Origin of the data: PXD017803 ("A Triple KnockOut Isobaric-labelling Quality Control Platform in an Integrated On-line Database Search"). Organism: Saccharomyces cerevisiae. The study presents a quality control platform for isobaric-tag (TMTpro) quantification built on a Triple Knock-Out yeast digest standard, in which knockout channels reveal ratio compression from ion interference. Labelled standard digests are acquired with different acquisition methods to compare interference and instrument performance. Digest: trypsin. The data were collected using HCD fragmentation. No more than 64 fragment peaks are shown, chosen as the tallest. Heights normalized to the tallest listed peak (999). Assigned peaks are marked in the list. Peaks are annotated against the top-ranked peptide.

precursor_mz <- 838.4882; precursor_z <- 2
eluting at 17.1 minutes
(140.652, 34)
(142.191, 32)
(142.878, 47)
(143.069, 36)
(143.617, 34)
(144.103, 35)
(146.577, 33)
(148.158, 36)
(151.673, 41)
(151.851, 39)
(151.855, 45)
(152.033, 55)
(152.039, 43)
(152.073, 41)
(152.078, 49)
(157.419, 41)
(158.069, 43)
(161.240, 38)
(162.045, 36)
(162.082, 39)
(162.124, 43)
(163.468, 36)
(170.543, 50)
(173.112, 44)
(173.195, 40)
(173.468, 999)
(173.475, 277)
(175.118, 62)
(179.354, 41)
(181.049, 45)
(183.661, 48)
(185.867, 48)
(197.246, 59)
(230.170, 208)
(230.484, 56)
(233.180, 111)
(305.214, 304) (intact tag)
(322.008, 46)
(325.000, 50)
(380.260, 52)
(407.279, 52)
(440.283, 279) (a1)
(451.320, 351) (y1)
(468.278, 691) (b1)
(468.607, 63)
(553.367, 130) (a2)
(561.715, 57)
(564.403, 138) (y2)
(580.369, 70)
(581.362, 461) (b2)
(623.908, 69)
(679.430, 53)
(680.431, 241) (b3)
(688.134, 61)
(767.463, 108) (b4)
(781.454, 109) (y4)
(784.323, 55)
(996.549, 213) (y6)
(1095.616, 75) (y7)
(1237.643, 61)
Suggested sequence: [iTRAQ8plex]-YLVSQGC[Carbamidomethyl]IK[iTRAQ8plex]
Match confidence: confident, 99%
Other possibilities: none
Chemical formula: C61[13C]14H126N18[15N]2O20S
Calculated mass: 1674.9588 Da
Precursor mass error: +1.8 ppm
Matched intensity: 46%
Order not shown by the fragments: G6-C7